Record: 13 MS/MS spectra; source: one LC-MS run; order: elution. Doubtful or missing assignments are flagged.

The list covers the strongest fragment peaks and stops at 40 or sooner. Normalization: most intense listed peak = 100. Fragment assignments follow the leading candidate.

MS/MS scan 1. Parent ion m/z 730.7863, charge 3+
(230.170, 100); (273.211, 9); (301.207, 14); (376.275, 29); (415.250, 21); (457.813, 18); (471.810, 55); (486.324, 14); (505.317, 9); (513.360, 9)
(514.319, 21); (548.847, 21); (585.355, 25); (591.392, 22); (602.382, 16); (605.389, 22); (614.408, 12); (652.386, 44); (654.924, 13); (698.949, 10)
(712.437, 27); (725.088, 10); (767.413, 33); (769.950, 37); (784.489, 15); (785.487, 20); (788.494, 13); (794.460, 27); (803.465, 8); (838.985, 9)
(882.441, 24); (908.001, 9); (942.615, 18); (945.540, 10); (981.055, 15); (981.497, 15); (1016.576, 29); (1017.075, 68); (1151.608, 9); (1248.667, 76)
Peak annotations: 376.28 [y1 +K(+229.16)] | 794.46 [y5] | 513.36 [b3 +(+229.16)-GLL] | 614.41 [b4 +T] | 698.95 [b9(2+)] | 230.17 [intact tag]
Match: (+229.16)-GLLTPSQIK(+229.16)PGTYK(+229.16) (likely, 65%)
Observed mass: 2189.337 Da

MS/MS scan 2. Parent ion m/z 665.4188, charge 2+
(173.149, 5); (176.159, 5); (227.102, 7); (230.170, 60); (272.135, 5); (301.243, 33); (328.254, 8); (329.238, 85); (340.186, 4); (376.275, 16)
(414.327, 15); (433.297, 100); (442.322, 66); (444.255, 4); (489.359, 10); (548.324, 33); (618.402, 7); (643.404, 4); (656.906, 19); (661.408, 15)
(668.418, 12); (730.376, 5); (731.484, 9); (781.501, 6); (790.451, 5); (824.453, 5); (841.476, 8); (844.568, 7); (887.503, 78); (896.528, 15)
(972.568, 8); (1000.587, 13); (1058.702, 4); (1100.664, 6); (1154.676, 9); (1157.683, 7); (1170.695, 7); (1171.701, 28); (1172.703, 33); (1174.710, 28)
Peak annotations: 376.28 [y1 +K(+229.16)] | 489.36 [y2 +L] | 618.40 [y3 +E] | 731.48 [y4 +L] | 844.57 [y5 +L] | 841.48 [b7] | 824.45 [b7-NH3] | 656.91 [parent-NH3(2+)] | 230.17 [intact tag]
Match: SRLELLELK(+229.16) (probable, 90%)
Modifications: a TMT 6/10/11-plex tag on K9
Monoisotopic mass: 1328.8230 Da
Observed mass: 1328.823 Da

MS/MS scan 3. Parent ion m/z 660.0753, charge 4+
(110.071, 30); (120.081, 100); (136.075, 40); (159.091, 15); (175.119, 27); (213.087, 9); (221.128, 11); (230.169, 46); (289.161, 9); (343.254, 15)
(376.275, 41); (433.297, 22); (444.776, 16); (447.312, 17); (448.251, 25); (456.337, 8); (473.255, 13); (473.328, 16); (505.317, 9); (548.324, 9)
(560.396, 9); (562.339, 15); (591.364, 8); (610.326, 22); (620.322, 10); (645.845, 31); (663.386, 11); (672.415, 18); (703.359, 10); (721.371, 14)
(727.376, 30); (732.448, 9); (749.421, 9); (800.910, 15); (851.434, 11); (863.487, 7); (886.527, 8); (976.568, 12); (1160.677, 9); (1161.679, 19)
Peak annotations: 175.12 [y1 +R] | 289.16 [y2 +N] | 444.78 [y5(2+) +K(+229.16)LE] | 610.33 [y8(2+) +SED] | 645.85 [y9(2+) +A] | 727.38 [y10(2+) +Y] | 800.91 [y11(2+) +F] | 851.43 [y12(2+) +T] | 120.08 [imm(F)] | 136.08 [imm(Y)] | 230.17 [intact tag]
Match: AGSNVMQTFTFYASEDK(+229.16)LENR (probable, 90%)
Modifications: a TMT 6/10/11-plex tag on K17
Monoisotopic mass: 2636.2744 Da
Observed mass: 2636.272 Da

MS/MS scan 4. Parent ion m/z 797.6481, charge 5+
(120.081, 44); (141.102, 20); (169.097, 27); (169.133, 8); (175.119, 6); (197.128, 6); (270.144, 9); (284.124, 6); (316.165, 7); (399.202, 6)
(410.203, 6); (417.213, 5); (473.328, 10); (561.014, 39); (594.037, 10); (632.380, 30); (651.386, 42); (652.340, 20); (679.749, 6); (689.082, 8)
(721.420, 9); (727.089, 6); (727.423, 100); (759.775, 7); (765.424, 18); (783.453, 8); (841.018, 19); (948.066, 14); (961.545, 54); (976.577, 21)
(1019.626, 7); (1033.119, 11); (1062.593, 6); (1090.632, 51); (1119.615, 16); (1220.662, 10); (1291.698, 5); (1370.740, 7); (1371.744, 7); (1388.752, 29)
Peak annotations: 175.12 [y1 +R] | 652.34 [y6] | 765.42 [y7 +L] | 961.55 [y9 +PV] | 1062.59 [y10 +T] | 1119.62 [y11 +G] | 1220.66 [y12 +T] | 1291.70 [y13 +A] | 1388.75 [y14 +P] | 841.02 [b10(2+)] | 561.01 [b10(3+)] | 594.04 [b11(3+) +V] | 948.07 [b12(2+) +D] | 632.38 [b12(3+)] | 976.58 [b13(2+) +G] | 651.39 [b13(3+)] | 1033.12 [b14(2+) +L] | 689.08 [b14(3+)] | 1090.63 [b15(2+) +D] | 727.42 [b15(3+)] | 759.78 [b16(3+) +P] | 783.45 [b17(3+) +A] | 1370.74 [y14-H2O] | 141.10 [internal PA-CO] | 169.10 [internal PA] | 169.13 [internal PV-CO] | 197.13 [internal PV] | 270.14 [internal TPA] | 284.12 [internal DPA] | 316.17 [internal PAF] | 417.21 [internal PAFT] | 120.08 [imm(F)] | 1371.74 [y14-H2O iso1]
Match: (+229.16)-KK(+229.16)RPIHLSFDVDGLDPAFTPATGTPVLGGLSYR (probable, 95%)
Modifications: a TMT 6/10/11-plex tag on the N-terminus and a TMT 6/10/11-plex tag on K2
Monoisotopic mass: 3983.2039 Da
Observed mass: 3983.204 Da

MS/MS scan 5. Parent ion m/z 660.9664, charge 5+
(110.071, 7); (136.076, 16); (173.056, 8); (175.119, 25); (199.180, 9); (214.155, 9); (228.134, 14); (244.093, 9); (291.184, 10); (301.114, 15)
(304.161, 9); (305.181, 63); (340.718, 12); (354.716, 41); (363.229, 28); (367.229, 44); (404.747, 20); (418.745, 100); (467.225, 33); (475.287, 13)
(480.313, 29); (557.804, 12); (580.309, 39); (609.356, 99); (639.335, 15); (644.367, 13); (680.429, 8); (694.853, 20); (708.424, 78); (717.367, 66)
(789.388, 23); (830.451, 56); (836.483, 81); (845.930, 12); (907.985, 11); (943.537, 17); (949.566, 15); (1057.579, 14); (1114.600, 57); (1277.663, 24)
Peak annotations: none
Match: no peptide assigned
Observed mass: 3299.796 Da

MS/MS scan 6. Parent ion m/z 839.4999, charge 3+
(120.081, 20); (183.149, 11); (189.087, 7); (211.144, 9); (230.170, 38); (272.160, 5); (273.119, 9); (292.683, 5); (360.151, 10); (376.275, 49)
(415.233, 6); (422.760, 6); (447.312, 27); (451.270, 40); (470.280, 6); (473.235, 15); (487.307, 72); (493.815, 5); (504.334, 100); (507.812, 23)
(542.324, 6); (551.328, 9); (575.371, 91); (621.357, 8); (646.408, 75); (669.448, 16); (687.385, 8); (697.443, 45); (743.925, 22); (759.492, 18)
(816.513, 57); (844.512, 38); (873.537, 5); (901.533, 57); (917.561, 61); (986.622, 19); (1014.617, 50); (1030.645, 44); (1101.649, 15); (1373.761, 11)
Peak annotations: 376.28 [y1 +K(+229.16)] | 447.31 [y2 +A] | 504.33 [y3 +G] | 575.37 [y4 +A] | 646.41 [y5 +A] | 759.49 [y6 +L] | 816.51 [y7 +G] | 917.56 [y8 +T] | 1030.65 [y9 +I] | 487.31 [b2 +K(+229.16)E] | 292.68 [b3(2+) +P] | 697.44 [b4 +L] | 844.51 [b5 +F] | 422.76 [b5(2+)] | 901.53 [b6 +G] | 451.27 [b6(2+)] | 1014.62 [b7 +I] | 507.81 [b7(2+)] | 1101.65 [b8 +S] | 551.33 [b8(2+)] | 1373.76 [b11 +TGN] | 687.39 [b11(2+)] | 743.93 [b12(2+) +I] | 470.28 [b2-NH3] | 542.32 [b8-H2O(2+)] | 621.36 [b10-H2O(2+)] | 669.45 [a4] | 873.54 [a6] | 986.62 [a7] | 183.15 [internal PL-CO] | 189.09 [internal ST] | 211.14 [internal PL] | 272.16 [internal ITG] | 273.12 [internal TGN] | 360.15 [internal STGN] | 415.23 [internal PLFG] | 120.08 [imm(F)] | 230.17 [intact tag]
Match: K(+229.16)EPLFGISTGNIITGLAAGAK(+229.16) (probable, 90%); else (+229.16)-KEPLFGISTGNIITGLAAGAK(+229.16) (unlikely, 10%)
Modifications: a TMT 6/10/11-plex tag on K1 and a TMT 6/10/11-plex tag on K21
Monoisotopic mass: 2515.4780 Da
Observed mass: 2515.478 Da

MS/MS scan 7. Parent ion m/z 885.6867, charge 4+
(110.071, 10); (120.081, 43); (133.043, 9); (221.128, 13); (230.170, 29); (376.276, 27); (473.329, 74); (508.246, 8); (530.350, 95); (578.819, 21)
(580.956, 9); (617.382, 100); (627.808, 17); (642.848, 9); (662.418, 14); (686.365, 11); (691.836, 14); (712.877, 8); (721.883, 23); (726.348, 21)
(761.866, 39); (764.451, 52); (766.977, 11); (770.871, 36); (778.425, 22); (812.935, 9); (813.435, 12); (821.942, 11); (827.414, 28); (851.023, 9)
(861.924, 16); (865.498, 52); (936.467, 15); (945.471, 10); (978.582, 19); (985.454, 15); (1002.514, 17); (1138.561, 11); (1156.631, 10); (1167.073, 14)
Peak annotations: 376.28 [y1 +K(+229.16)] | 473.33 [y2 +P] | 530.35 [y3 +G] | 617.38 [y4 +S] | 764.45 [y5 +F] | 865.50 [y6 +T] | 978.58 [y7 +L] | 662.42 [b3 +(+229.16)-YRL] | 627.81 [b8(2+)] | 691.84 [b9(2+) +Q] | 770.87 [b11(2+) +SA] | 827.41 [b12(2+) +L] | 1156.63 [b8-H3PO4] | 578.82 [b8-H3PO4(2+)] | 642.85 [b9-H3PO4(2+)] | 686.37 [b10-H3PO4(2+)] | 726.35 [b10-H2O(2+)] | 721.88 [b11-H3PO4(2+)] | 761.87 [b11-H2O(2+)] | 778.43 [b12-H3PO4(2+)] | 821.94 [b13-H3PO4(2+)] | 861.92 [b13-H2O(2+)] | 945.47 [b15-H3PO4(2+)] | 985.45 [b15-H2O(2+)] | 1138.56 [b19-H3PO4(2+)] | 1167.07 [b20-H3PO4(2+)] | 120.08 [imm(F)] | 133.04 [imm(C(cam))] | 230.17 [intact tag]
Match: (+229.16)-YRLPS(+79.97)NVDQSALSC(+57.02)SLSADGMLTFSGPK(+229.16) (probable, 95%)
Modifications: a TMT 6/10/11-plex tag on the N-terminus, phosphorylation on S5, carbamidomethylation on C14 and a TMT 6/10/11-plex tag on K28
Monoisotopic mass: 3538.7243 Da
Observed mass: 3538.718 Da

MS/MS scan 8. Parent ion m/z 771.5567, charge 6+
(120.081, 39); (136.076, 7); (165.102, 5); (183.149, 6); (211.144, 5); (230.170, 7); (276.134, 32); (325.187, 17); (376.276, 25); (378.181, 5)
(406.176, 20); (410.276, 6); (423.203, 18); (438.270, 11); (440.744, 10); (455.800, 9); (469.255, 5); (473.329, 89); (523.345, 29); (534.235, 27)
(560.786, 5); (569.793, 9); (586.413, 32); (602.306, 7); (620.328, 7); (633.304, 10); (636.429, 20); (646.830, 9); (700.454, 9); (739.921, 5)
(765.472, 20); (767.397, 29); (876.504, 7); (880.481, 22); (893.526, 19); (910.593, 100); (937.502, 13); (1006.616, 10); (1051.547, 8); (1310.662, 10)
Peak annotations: 376.28 [y1 +K(+229.16)] | 586.41 [y3 +PL] | 620.33 [b12(2+)] | 120.08 [imm(F)] | 136.08 [imm(Y)] | 230.17 [intact tag]
Match: LNQATVTSNRPGLFYGQC(+57.02)SEIC(+57.02)GSNHSFMPIVLEMVPLK(+229.16) (possible, 60%)
Observed mass: 4623.297 Da

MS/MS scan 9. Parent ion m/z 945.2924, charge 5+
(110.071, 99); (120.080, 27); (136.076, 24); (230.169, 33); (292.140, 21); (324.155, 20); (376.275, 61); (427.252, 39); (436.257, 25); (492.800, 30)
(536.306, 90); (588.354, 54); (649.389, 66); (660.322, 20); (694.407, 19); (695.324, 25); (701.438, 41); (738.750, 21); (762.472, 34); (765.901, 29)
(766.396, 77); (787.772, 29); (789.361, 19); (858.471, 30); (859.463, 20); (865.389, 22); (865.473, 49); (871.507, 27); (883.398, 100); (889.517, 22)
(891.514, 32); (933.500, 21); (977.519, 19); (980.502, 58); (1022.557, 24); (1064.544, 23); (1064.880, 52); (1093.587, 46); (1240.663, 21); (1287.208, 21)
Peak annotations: 376.28 [y1 +K(+229.16)] | 694.41 [y4 +GNF] | 865.47 [y6 +GN] | 980.50 [y7 +N(+0.98)] | 1093.59 [y8 +L] | 766.40 [y12(2+)] | 588.35 [b4] | 701.44 [b5 +I] | 889.52 [b7 +TS] | 738.75 [b17(3+)] | 787.77 [b18(3+) +F] | 933.50 [b22(3+)] | 1064.54 [b25(3+) +MFD] | 871.51 [b7-H2O] | 292.14 [internal PGH] | 110.07 [imm(H)] | 120.08 [imm(F)] | 230.17 [intact tag] | 1064.88 [b25(3+) iso1]
Match: (+229.16)-GTTVITSLSSVLHDSK(+229.16)EFPNPEMFDPGHFLN(+0.98)GNGNFK(+229.16) (probable, 85%)
Modifications: a TMT 6/10/11-plex tag on the N-terminus, a TMT 6/10/11-plex tag on K16, deamidation on N31 and a TMT 6/10/11-plex tag on K37
Monoisotopic mass: 4721.4044 Da
Observed mass: 4721.426 Da

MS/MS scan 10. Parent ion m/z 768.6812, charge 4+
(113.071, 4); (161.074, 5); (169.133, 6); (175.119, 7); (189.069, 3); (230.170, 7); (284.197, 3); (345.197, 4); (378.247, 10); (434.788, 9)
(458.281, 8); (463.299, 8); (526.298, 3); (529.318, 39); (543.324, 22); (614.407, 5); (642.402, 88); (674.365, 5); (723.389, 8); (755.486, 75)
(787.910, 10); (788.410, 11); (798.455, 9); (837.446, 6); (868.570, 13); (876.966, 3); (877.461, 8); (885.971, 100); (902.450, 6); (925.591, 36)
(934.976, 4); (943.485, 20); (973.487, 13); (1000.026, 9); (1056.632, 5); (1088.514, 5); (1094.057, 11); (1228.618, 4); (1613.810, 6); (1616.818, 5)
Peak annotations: 175.12 [y1 +R] | 543.32 [y5] | 674.37 [y6 +M] | 788.41 [y7 +N] | 902.45 [y8 +N] | 973.49 [y9 +A] | 1088.51 [y10 +D] | 723.39 [y11(2+) +K(+229.16)] | 787.91 [y12(2+) +E] | 837.45 [y13(2+) +V] | 885.97 [y14(2+) +P] | 943.49 [y15(2+) +D] | 1000.03 [y16(2+) +L] | 345.20 [b1 +(+229.16)-D] | 458.28 [b2 +L] | 529.32 [b3 +A] | 642.40 [b4 +I] | 755.49 [b5 +L] | 868.57 [b6 +L] | 925.59 [b7 +G] | 526.30 [y5-NH3] | 876.97 [y14-H2O(2+)] | 877.46 [y14-NH3(2+)] | 934.98 [y15-NH3(2+)] | 614.41 [a4] | 284.20 [internal LLG] | 798.46 [internal PVEK(+229.16)D] | 230.17 [intact tag]
Match: (+229.16)-DLAILLGM(+15.99)LDPVEK(+229.16)DANNMPVTAR via the M+1 peak (probable, 90%)
Modifications: a TMT 6/10/11-plex tag on the N-terminus, oxidation on M8 and a TMT 6/10/11-plex tag on K14
Monoisotopic mass: 3069.6608 Da
Observed mass: 3070.696 Da (M+1 peak)

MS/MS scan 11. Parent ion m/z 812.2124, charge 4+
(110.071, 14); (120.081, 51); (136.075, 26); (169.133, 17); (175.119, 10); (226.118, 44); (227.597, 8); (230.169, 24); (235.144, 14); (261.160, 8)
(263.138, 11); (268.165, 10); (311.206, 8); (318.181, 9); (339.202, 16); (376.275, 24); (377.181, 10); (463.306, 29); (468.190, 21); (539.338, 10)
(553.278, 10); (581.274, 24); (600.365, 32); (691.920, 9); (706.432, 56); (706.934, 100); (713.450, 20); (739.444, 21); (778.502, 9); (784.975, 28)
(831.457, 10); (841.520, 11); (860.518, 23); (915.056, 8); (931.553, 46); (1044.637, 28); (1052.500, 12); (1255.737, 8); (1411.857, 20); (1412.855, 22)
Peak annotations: 175.12 [y1 +R] | 739.44 [y7] | 1411.86 [y11] | 706.43 [y11(2+)] | 263.14 [b2 +YV] | 377.18 [b3 +N] | 1052.50 [b9] | 235.14 [a2] | 268.17 [internal PVA] | 318.18 [internal AVF] | 120.08 [imm(F)] | 136.08 [imm(Y)] | 230.17 [intact tag] | 1412.86 [y11 iso1]
Match: YVNLEGFTQPVAVFLGVPFAK(+229.16)PPLGSLR (possible, 60%)
Observed mass: 3244.820 Da

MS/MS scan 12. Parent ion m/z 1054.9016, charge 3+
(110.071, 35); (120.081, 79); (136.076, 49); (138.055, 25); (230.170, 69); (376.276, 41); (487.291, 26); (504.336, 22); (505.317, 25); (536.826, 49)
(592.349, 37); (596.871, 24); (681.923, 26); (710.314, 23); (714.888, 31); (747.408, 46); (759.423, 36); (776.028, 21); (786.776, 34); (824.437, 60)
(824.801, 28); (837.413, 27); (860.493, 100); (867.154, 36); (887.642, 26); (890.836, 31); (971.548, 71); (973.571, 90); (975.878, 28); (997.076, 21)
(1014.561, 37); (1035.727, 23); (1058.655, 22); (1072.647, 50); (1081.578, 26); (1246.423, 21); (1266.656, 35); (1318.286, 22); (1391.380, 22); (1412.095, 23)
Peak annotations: 376.28 [y1 +K(+229.16)] | 505.32 [y2 +E] | 592.35 [y3 +S] | 824.44 [y5 +TM] | 1081.58 [y8 +GSL] | 1266.66 [y10 +NA] | 747.41 [b5] | 860.49 [b6 +L] | 973.57 [b7 +L] | 1072.65 [b8 +V] | 136.08 [imm(Y)] | 230.17 [intact tag]
Match: (+229.16)-TTSDLLLVM(+15.99)SNLYSLNAGSLTMSEK(+229.16) (probable, 90%)
Modifications: a TMT 6/10/11-plex tag on the N-terminus, oxidation on M9 and a TMT 6/10/11-plex tag on K25
Monoisotopic mass: 3161.6605 Da
Observed mass: 3161.683 Da

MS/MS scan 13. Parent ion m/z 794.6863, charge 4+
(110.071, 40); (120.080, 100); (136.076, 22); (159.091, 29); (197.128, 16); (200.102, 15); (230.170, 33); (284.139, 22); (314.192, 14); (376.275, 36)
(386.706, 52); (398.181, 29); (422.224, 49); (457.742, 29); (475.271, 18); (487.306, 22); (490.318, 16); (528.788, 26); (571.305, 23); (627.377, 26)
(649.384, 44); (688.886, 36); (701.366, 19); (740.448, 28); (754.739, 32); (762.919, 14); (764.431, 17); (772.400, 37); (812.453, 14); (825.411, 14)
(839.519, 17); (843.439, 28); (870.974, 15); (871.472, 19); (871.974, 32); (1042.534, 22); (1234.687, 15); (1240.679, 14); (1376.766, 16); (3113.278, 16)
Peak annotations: 376.28 [y1 +K(+229.16)] | 649.38 [y3 +SW] | 1234.69 [y8] | 487.31 [b2 +K(+229.16)E] | 740.45 [b5 +PVG] | 839.52 [b6 +V] | 528.79 [b8(2+) +C(+57.02)G] | 398.18 [internal PWN] | 136.08 [imm(Y)] | 159.09 [imm(W)] | 230.17 [intact tag]
Match: K(+229.16)EPVGVC(+57.02)GIVIPWNYPLMMLSWK(+229.16) (possible, 50%); else (+229.16)-KEPVGVC(+57.02)GIVIPWNYPLMMLSWK(+229.16) (possible, 40%)
Observed mass: 3174.716 Da

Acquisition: Species sampled: Mus musculus. Experimental condition: strain: C57BL/6N; sex: male and female mixed in TMT set. Proteolytic enzyme: trypsin. How were the spectra acquired? On Orbitrap Exploris 240, using HCD.